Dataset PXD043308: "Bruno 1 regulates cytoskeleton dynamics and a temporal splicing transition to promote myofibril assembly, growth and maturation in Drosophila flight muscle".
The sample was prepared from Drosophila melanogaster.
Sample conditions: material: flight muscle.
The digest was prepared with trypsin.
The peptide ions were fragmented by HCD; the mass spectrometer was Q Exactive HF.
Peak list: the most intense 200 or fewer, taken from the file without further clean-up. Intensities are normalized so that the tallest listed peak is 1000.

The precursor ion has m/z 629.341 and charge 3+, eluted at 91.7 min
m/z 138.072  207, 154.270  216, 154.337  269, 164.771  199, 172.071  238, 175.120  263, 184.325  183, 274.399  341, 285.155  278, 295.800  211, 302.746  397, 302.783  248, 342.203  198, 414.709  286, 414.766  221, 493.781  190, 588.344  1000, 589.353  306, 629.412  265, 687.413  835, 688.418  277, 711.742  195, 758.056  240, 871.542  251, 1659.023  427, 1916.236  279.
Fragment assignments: y1 (175.120), y5 (588.344), y6 (687.413), y8 (871.542), b2 (172.071), b3 (285.155), internal-LID (342.203), y5 iso1 (589.353), y6 iso1 (688.418)
Candidates, best first:
#1 GNLLIDMEEALVTQALR (confidence 90%)
Chemical formula: C81H140N22O27S | Bond coverage: 6 of 16